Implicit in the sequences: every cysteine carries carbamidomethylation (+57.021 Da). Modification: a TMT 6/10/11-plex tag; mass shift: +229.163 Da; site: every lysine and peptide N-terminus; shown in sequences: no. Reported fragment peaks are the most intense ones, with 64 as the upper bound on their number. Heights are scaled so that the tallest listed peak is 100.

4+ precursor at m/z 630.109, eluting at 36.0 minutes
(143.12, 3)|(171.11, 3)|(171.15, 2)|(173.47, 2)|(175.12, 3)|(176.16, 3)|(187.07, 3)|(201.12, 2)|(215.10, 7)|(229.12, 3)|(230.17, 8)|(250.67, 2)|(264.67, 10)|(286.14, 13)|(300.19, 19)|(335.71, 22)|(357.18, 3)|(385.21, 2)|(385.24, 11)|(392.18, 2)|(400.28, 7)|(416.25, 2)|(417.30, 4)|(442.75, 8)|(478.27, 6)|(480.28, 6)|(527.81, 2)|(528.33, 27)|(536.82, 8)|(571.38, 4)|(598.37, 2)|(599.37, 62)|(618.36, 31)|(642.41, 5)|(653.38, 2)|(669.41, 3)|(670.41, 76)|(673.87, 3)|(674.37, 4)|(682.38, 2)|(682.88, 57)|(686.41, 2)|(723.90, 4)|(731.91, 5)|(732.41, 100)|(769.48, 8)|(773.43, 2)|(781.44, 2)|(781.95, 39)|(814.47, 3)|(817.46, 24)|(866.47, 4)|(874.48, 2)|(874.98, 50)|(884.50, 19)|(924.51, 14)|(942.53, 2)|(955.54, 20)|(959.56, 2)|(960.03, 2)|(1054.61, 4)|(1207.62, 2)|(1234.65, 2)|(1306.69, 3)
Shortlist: no confident match
Observed mass: 2516.407 Da

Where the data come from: The analysed material came from Thermochaetoides thermophila. Cleaved with trypsin. The spectra come from Q Exactive Plus, and fragmentation was by HCD.